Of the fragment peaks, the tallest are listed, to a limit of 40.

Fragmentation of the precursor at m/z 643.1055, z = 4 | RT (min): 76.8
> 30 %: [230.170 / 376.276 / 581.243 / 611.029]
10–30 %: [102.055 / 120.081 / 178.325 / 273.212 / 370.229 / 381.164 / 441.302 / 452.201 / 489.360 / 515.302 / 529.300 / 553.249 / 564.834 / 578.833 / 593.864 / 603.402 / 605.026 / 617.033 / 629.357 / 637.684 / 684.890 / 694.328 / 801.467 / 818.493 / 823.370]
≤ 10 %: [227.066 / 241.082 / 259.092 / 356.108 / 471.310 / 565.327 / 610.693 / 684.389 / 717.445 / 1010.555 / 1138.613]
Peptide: [TMT6plex]-C[Trioxidation]AELEEELK[TMT6plex]TVTNNLK[TMT6plex] (90%)
Elemental formula: C101[13C]12H192N23[15N]3O38S
Monoisotopic mass: 2568.3925 Da
Matched intensity: 45%
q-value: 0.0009
Species: Mus musculus
Order not fixed by the main ion series: E6-V11
Fragment assignments:
| m/z | ion |
|---|---|
| 102.055 | imm E |
| 230.170 | whole tag |
| 376.276 | y1 |
| 381.164 | b1 |
| 452.201 | b2 |
| 489.360 | y2 |
| 553.249 | a3 |
| 581.243 | b3 |
| 603.402 | y3 |
| 694.328 | b4 |
| 717.445 | y4 |
| 801.467 | y5-NH3 |
| 818.493 | y5 |
| 823.370 | b5 |

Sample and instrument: Species sampled: Mus musculus. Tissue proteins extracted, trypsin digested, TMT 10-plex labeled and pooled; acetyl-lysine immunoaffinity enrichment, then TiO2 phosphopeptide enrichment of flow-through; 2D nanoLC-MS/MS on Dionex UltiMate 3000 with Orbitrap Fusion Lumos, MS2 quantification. The digestion used trypsin. The mass spectrometer used for acquisition was Orbitrap Fusion Lumos.